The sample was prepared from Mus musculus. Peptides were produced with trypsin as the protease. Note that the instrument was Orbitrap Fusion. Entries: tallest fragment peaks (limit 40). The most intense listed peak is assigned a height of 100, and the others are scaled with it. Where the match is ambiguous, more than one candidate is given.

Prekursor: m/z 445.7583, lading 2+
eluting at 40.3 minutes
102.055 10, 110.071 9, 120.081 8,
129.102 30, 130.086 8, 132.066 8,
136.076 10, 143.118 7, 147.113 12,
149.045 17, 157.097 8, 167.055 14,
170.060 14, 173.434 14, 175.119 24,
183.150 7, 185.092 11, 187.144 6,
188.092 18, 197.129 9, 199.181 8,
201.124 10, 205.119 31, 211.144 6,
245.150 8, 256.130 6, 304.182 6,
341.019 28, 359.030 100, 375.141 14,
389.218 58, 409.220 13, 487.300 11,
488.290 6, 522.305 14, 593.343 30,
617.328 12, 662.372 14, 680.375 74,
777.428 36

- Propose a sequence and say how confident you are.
  * IPSALYAR: 99%

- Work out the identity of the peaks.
  imm. Y (136.076), y1 (175.119), a2 (183.150), b2 (211.144), internal PSA (256.130), y7^2 (389.218), y3 (409.220), y4 (522.305), y5 (593.343), y6 (680.375), y7 (777.428)

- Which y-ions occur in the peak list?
  y1, y3, y4, y5, y6 and y7.

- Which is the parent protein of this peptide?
  Polyunsaturated fatty acid lipoxygenase ALOX12 (Alox12, P39655), residues 455 to 462.

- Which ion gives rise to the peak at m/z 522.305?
  The ion observed at m/z 522.305 is y4. It represents the last 4 residues (LYAR), charge 1+.